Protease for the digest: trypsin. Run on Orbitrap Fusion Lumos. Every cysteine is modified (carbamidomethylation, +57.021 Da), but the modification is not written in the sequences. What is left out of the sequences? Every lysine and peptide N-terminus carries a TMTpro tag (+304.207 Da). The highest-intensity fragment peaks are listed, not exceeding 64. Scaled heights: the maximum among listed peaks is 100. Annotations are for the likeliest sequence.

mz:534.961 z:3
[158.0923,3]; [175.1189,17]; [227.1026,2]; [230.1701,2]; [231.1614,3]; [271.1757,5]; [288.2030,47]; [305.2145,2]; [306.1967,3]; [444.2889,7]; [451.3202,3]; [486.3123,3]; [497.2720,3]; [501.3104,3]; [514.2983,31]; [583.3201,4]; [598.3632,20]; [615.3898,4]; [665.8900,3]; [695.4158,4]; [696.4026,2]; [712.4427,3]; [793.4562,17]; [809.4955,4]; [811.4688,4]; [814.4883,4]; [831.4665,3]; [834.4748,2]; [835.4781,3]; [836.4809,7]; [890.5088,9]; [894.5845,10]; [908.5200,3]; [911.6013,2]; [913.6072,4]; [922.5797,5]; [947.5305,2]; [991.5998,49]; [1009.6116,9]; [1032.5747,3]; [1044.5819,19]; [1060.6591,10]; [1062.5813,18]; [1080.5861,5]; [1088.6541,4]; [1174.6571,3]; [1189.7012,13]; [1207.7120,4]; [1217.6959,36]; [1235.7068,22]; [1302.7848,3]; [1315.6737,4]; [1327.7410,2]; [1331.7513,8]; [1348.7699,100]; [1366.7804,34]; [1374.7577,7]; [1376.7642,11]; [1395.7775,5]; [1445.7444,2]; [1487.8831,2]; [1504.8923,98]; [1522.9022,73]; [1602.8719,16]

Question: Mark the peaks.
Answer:
y1: 175.1189
y2: 288.2030
y4: 514.2983
b1++: 231.1614
b3: 615.3898
b4: 712.4427
b5: 809.4955
b6: 922.5797
b9: 1315.6737
y1-NH3: 158.0923
y2-NH3: 271.1757
y4-NH3: 497.2720
y5-H3PO4: 583.3201
y6-H3PO4: 696.4026
y7-H3PO4: 793.4562
y8-H3PO4: 890.5088
y9-H3PO4: 947.5305
y10-H3PO4: 1044.5819
b3-NH3: 598.3632
b4-NH3: 695.4158
b7-H3PO4: 991.5998
b8-H3PO4: 1088.6541
b9-H3PO4: 1217.6959
b10-H3PO4++: 665.8900
a6: 894.5845
parent: 1602.8719
tag ion: 305.2145

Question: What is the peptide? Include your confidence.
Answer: RPGPPLS(ph)PEIR, 99%

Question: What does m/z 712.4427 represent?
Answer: The ion b4 accounts for m/z 712.4427: the first 4 residues (RPGP), charge 1+.